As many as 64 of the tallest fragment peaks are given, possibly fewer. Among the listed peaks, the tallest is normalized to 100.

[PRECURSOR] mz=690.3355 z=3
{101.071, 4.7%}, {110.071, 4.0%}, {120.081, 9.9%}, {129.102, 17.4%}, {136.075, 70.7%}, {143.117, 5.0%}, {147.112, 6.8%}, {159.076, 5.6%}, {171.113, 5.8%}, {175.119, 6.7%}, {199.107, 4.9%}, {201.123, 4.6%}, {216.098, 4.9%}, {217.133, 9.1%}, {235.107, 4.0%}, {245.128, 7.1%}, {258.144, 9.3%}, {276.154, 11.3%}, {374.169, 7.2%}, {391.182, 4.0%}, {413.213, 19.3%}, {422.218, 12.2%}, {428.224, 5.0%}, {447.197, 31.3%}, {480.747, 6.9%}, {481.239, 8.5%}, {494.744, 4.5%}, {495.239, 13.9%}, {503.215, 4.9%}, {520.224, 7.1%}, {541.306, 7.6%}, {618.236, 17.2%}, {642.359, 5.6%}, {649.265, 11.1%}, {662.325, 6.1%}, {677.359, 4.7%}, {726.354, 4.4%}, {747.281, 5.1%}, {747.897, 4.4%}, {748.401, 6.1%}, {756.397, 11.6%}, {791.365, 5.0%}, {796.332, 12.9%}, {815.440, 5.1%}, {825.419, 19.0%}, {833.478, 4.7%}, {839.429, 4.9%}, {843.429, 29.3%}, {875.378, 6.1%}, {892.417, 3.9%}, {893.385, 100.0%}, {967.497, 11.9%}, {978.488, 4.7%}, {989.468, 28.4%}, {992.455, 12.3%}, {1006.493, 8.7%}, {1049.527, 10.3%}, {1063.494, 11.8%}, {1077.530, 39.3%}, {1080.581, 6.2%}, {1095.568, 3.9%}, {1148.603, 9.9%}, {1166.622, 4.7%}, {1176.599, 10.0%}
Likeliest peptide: GRVDITNSYAVPFEEDEK, very strong, 99%
Chemical formula: C90H137N23O33; Explained intensity: 83%; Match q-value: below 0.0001; Order not fixed by the main ion series: G1-D4
Explained peaks: y7 = 893.385 | imm. Y = 136.075 | b10 = 1077.530 | y7 2+ = 447.197 | b8 = 843.429 | b9-NH3 = 989.468 | b8-H2O 2+ = 413.213 | b8-H2O = 825.419 | y1-H2O = 129.102 | int(PFEED) = 618.236 | b9-NH3 2+ = 495.239 | y6 = 796.332 | y8 = 992.455 | b8 2+ = 422.218 | y9 = 1063.494 | b7 = 756.397 | y2 = 276.154 | y5 = 649.265 | b11 = 1176.599 | a11 = 1148.603 | imm. F = 120.081 | y2-H2O = 258.144 | int(PF-CO) = 217.133 | b9 = 1006.493 | b5 = 541.306 | int(PFE) = 374.169 | int(PF) = 245.128 | y4 = 520.224 | y1 = 147.112 | y7-H2O = 875.378 | int(AV) = 171.113 | b6 = 642.359 | int(PFEEDE) = 747.281 | a8 = 815.440 | int(AV-CO) = 143.117 | b4 = 428.224 | int(PFEE) = 503.215 | int(TN) = 216.098 | b9-H2O 2+ = 494.744 | int(YA) = 235.107 | y3 = 391.182

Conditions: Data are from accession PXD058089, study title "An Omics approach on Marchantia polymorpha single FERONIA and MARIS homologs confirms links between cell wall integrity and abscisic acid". Taxon: Marchantia polymorpha. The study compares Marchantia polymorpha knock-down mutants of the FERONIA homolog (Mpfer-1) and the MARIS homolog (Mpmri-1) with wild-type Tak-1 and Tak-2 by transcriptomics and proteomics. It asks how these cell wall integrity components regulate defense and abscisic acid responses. Recorded for this sample: run type: fraction series; material: thallus with rhizoids; pooled conditions: Tak-1, Tak-2, Mpfer-1, Mpmri-1; extract: strong cation exchange fractionation; fraction: SCX fraction 8. The peptides result from digestion with trypsin. Which instrument and fragmentation? Q Exactive Plus and HCD.